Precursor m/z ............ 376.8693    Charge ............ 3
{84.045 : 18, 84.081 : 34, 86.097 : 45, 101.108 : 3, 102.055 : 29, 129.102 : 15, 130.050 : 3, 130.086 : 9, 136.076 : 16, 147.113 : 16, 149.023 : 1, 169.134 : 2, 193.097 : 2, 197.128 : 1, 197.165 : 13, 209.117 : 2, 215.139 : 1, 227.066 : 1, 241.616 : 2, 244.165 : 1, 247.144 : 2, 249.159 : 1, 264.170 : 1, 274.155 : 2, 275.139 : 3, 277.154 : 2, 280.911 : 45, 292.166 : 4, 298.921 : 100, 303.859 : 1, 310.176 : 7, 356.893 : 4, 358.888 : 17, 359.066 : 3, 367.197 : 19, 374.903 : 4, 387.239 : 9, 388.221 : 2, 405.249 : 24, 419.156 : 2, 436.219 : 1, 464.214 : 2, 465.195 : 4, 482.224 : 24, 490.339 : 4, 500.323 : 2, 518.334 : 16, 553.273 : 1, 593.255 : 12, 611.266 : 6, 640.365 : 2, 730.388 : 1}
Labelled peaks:
147.113,y1
310.176,y2
367.197,y3
274.155,b4²⁺
129.102,y1-H2O
130.086,y1-NH3
292.166,y2-H2O
84.045,Q-NH3 immonium
84.081,K-NH3 immonium
101.108,K immonium
136.076,Y immonium
Sequence: ARRYSQGYK
Match confidence: 0.90
PTMs: none
Chemical formula: C49H77N17O14
Precursor error: +2.2 ppm
Explained intensity: 26%
Species: Nitrososphaera viennensis
Observed mass: 1127.586 Da
Residues the ladder does not order: A1-Y4, S5-Q6

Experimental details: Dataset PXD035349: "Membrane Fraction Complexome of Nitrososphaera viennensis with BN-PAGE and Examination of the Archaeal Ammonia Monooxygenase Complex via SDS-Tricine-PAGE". Origin (species): Nitrososphaera viennensis EN76. The sample: strain: EN76; material: membrane fraction; medium: freshwater medium with ammonium chloride and pyruvate; setting: continuous bioreactor culture; extract: n-dodecyl-beta-D-maltoside solubilised membrane proteins, gel bands. The digest was prepared with trypsin. Source instrument: Q Exactive HF. Charge deconvolution was applied to those fragments whose charge was readable.